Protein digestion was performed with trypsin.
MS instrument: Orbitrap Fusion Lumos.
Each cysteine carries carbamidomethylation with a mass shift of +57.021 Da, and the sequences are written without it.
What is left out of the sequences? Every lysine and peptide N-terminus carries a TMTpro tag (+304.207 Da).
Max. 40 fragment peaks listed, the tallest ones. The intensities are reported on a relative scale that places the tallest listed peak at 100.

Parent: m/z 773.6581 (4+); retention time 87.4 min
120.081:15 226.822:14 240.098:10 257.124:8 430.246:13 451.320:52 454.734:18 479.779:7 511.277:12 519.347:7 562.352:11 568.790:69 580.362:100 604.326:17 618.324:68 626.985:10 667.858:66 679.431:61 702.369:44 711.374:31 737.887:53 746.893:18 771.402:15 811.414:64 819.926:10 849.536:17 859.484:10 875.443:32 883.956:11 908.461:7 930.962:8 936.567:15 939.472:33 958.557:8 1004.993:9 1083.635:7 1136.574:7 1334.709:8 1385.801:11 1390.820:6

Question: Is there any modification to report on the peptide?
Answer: Nope.

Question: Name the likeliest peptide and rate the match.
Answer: {"AMTYHLDVVSAEQQMFSGLVEK": 0.99}

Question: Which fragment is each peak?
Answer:
ion	m/z
Imm-F	120.08
internal QQ	257.12
y1	451.32
b5 2+	454.73
b6 2+	511.28
y2-H2O	562.35
b7 2+	568.79
y2	580.36
b8 2+	618.32
b9 2+	667.86
y3	679.43
b10-H2O 2+	702.37
b10 2+	711.37
b11-H2O 2+	737.89
b11 2+	746.89
b4	771.40
b12 2+	811.41
y5	849.54
b13 2+	875.44
b5	908.46
b14-NH3 2+	930.96
y6	936.57
b14 2+	939.47
b15 2+	1004.99
y7	1083.64
b7	1136.57
b9	1334.71